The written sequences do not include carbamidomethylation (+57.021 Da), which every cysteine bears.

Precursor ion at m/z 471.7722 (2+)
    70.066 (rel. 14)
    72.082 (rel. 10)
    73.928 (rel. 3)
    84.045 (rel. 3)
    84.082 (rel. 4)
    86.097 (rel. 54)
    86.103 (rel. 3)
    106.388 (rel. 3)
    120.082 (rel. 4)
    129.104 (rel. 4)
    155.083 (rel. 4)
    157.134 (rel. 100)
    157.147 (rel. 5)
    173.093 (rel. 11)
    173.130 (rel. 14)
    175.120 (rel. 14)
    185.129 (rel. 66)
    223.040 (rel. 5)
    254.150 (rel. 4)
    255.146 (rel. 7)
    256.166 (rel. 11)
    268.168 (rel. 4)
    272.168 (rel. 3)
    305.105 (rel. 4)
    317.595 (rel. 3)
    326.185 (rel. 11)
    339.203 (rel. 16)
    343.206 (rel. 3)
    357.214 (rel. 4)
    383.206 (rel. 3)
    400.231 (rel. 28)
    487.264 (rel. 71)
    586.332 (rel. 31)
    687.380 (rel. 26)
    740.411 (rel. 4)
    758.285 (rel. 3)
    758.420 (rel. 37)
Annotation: 175.120: y1; 343.206: y3; 400.231: y4; 487.264: y5; 586.332: y6; 687.380: y7; 758.420: y8; 185.129: b2; 256.166: b3; 357.214: b4; 326.185: y3-NH3; 383.206: y4-NH3; 740.411: y8-H2O; 339.203: b4-H2O; 157.134: a2; 155.083: internal GP; 173.093: internal AT; 70.066: Imm-P; 72.082: Imm-V; 86.097: Imm-L/I
Proposed peptide: ALATVSGPAR
Reliability: confident
Modifications: none | Formula: C40H71N13O13 | Bonds covered: 7 of 9 | Protein's organism: Sordaria macrospora | Stretches of unproven order: A1-L2, P8-A9

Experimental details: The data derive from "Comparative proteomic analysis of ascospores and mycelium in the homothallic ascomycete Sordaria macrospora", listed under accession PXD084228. Derived from Sordaria macrospora. The sample: genotype: wild type; medium: SWG medium. Peptides were produced with trypsin as the protease. Instrument: Q Exactive HF; fragmentation: HCD.